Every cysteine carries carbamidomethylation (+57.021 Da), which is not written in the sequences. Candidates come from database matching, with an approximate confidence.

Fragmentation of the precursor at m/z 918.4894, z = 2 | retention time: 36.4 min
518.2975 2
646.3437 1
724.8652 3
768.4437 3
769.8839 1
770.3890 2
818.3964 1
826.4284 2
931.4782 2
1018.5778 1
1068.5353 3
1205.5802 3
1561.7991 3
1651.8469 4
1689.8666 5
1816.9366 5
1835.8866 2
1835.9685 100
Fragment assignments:
646.34,y5
818.40,y7
931.48,y8
1068.54,y9
1205.58,y10
769.88,y13(2+)
1651.85,y14
826.43,y14(2+)
518.30,b5
768.44,b7
1018.58,b9
724.87,b13(2+)
1561.80,b14
1689.87,b15
1835.97,precursor
770.39,y13(2+) isotope
First choice: LAIYGIHHLGDEEIQK
Estimated confidence: confident
PTMs: none
Elemental formula: C83H130N22O25
Monoisotopic mass: 1834.9577 Da
Error: +3.5 ppm
Share of listed intensity explained: 95%
Bond coverage: 11 of 15
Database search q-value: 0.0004
Protein: Trigger factor (D1631_06480, A0A3M7LB21)
Species: Chryseobacterium nematophagum
Observed mass: 1834.964 Da

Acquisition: Derived from Chryseobacterium nematophagum. The sample: material: culture supernatant (secreted proteins); time: overnight culture; extract: TCA precipitation. Protease for the digest: trypsin. Tandem mass spectra were obtained on timsTOF HT.